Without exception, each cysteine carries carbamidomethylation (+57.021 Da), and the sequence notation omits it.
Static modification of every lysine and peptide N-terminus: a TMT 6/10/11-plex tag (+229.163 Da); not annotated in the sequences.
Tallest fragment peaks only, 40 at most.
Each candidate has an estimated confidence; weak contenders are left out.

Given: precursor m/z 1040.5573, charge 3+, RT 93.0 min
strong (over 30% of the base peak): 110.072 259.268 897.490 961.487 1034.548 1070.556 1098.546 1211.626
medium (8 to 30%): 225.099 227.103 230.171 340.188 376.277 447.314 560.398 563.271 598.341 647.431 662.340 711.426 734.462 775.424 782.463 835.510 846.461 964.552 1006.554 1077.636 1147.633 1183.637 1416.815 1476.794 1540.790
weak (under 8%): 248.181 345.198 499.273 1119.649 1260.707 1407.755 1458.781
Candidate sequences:
1) DM[+15.9949]AVLADHLITDYPEILETSSIAK [99%]
PTMs: oxidation on M2
Intensity explained: 87%
Bond coverage: 18 of 23
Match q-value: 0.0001
Observed mass: 3118.650 Da
Order not fixed by the main ion series: M2-A3, I10-D12, P14-I16
Peak annotations:
- Imm-H, 110.072
- int PE, 227.103
- intact tag, 230.171
- int PEI, 340.188
- b1+, 345.198
- y1+, 376.277
- y2+, 447.314
- b3-CH4SO+, 499.273
- y3+, 560.398
- b3+, 563.271
- b4-CH4SO+, 598.341
- y4+, 647.431
- b4+, 662.340
- b5-CH4SO+, 711.426
- y5+, 734.462
- b5+, 775.424
- b6-CH4SO+, 782.463
- y6+, 835.510
- b6+, 846.461
- b7-CH4SO+, 897.490
- b7+, 961.487
- y7+, 964.552
- p-H2O+++, 1034.548
- a8+, 1070.556
- y8+, 1077.636
- b8+, 1098.546
- b9-CH4SO+, 1147.633
- a9+, 1183.637
- b9+, 1211.626
- b11-H2O+, 1407.755
- y11+, 1416.815
- b12-CH4SO+, 1476.794
- b12+, 1540.790

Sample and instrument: The analysed material came from Bacillus subtilis PY79. The sample: strain: PY79; material: mature spores; extract: high pH reversed-phase peptide fraction; fraction: 4. Protease used: trypsin. Which instrument? Orbitrap Fusion.